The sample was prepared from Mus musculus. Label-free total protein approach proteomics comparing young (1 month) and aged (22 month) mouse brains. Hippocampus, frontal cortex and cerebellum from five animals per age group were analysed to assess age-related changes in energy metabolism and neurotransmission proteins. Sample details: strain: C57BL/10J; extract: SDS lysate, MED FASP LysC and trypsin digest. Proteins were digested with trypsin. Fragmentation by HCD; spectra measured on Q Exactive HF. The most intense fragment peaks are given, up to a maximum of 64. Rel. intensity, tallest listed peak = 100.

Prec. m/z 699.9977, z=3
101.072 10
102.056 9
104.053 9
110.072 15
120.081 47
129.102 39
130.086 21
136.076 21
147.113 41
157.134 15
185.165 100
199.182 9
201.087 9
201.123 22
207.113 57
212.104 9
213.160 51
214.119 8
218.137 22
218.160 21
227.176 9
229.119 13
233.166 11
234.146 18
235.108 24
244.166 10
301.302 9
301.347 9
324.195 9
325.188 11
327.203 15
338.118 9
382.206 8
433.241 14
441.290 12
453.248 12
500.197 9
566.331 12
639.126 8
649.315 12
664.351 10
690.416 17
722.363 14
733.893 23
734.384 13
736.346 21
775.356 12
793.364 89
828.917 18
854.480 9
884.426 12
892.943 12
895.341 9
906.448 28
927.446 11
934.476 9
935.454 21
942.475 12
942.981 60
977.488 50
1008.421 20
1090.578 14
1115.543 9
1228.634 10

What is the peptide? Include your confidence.
SFCSMAGPNLIAIGSSESAQK
P(correct): 90%

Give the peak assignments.
101.072,immonium Q
102.056,immonium E
104.053,immonium M
120.081,immonium F
129.102,y1-H2O
130.086,y1-NH3
147.113,y1
207.113,a2
235.108,b2
325.188,internal-PNL
338.118,b3
382.206,internal-GPNL
433.241,y4
649.315,y6
736.346,y7
775.356,y8-H2O
793.364,y8
828.917,y17-NH3++
895.341,b9
906.448,y9
977.488,y10
1008.421,b10
1090.578,y11

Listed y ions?
y1, y4, y6, y7, y8, y9, y10 and y11.

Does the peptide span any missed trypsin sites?
No missed cleavages.

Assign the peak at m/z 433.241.
The signal at m/z 433.241 corresponds to y4, namely the last 4 residues (SAQK), charge 1+.

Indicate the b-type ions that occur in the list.
b2, b3, b9 and b10.